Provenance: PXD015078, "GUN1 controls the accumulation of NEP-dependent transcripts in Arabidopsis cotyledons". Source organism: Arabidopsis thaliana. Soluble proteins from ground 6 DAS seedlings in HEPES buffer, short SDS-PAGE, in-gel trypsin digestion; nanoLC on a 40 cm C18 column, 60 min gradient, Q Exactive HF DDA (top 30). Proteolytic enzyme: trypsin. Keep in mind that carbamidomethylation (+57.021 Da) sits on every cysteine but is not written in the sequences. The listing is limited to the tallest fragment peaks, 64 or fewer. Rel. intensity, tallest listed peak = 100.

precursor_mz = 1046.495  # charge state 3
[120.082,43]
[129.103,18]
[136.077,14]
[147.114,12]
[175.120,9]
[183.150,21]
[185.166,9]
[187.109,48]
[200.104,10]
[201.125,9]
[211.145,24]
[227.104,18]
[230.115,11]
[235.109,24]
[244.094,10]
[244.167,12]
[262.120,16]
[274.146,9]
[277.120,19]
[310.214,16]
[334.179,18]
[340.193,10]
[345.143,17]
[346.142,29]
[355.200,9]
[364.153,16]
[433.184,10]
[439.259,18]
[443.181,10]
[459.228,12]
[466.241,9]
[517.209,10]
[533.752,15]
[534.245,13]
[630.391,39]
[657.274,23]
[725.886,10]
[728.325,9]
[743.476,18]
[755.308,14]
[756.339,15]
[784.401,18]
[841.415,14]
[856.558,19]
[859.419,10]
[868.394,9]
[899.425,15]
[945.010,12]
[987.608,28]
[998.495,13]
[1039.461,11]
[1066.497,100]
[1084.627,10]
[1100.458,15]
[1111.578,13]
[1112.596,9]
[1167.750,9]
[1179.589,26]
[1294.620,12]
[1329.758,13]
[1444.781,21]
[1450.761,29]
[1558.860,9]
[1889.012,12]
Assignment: FESIPDGLPETDVDVTQDIPTLCESTMK (prob. 0.90)
PTMs: only the fixed ones; Molecular formula: C134H213N31O51S2; Cleavages seen: 10 of 27; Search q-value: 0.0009; Neutral mass: 3136.463 Da; Stretches of unproven order: F1-E2, I4-L8, P9-Q17, P20-T21, C23-E24, S25-M27
Labelled peaks:
[120.082,43] immonium F
[129.103,18] y1-H2O
[136.077,14] none
[147.114,12] y1
[175.120,9] none
[183.150,21] none
[185.166,9] none
[187.109,48] none
[200.104,10] none
[201.125,9] none
[211.145,24] none
[227.104,18] none
[230.115,11] none
[235.109,24] none
[244.094,10] none
[244.167,12] none
[262.120,16] none
[274.146,9] none
[277.120,19] b2
[310.214,16] none
[334.179,18] none
[340.193,10] none
[345.143,17] int TQD
[346.142,29] b3-H2O
[355.200,9] none
[364.153,16] b3
[433.184,10] none
[439.259,18] none
[443.181,10] int PETD
[459.228,12] b4-H2O
[466.241,9] y4
[517.209,10] none
[533.752,15] y9(2+)
[534.245,13] none
[630.391,39] none
[657.274,23] int PETDVD
[725.886,10] none
[728.325,9] b7-H2O
[743.476,18] none
[755.308,14] y6
[756.339,15] none
[784.401,18] none
[841.415,14] b8-H2O
[856.558,19] none
[859.419,10] b8
[868.394,9] y7
[899.425,15] none
[945.010,12] none
[987.608,28] none
[998.495,13] none
[1039.461,11] none
[1066.497,100] y9
[1084.627,10] none
[1100.458,15] none
[1111.578,13] none
[1112.596,9] none
[1167.750,9] none
[1179.589,26] y10
[1294.620,12] y11
[1329.758,13] none
[1444.781,21] none
[1450.761,29] none
[1558.860,9] none
[1889.012,12] none